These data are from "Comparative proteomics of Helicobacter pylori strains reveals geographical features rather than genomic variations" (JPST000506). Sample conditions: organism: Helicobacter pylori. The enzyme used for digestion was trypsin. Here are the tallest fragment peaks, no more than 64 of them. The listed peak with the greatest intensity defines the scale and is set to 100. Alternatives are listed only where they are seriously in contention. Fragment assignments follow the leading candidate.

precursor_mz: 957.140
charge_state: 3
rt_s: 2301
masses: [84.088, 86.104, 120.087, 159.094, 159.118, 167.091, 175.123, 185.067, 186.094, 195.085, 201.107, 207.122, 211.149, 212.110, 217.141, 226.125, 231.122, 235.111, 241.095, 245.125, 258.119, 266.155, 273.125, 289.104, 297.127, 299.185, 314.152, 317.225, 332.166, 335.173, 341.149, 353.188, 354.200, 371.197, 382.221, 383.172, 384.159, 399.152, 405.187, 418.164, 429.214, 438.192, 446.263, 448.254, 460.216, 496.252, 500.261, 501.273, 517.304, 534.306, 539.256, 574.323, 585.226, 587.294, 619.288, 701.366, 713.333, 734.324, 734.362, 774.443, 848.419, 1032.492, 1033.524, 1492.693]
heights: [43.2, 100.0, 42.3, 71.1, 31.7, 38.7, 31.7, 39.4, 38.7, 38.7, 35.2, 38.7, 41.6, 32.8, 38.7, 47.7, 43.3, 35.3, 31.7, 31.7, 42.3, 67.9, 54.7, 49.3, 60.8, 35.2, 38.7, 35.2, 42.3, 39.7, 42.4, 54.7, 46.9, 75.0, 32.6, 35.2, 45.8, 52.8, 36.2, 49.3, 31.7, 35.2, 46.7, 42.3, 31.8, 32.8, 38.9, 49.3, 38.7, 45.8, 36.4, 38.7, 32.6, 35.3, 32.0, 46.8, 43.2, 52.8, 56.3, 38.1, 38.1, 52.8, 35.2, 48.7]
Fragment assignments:
| m/z | ion |
|---|---|
| 317.23 | y(3) +GIK |
| 159.12 | y(3)^2+ |
| 446.26 | y(4) +E |
| 517.30 | y(5) +A |
| 574.32 | y(6) +G |
| 734.36 | y(7) +C(cam) |
| 1032.49 | y(10) +GQI |
| 211.15 | b(2) +LP |
| 500.26 | y(5)-17 |
Possible sequences:
  LPSVSFSVVSM(ox)DLPFSQGQIC(cam)GAEGIK (90%)
PTMs: oxidation on M11 and carbamidomethylation on C21
Theoretical neutral mass: 2868.4038 Da
Protein match: Thiol peroxidase (tpx, A0A0J8H4Z2)
Position in protein: 74-100
Measured neutral mass: 2868.398 Da
Order not fixed by the main ion series: L1-P2, S3-Q17, G18-I20, G25-K27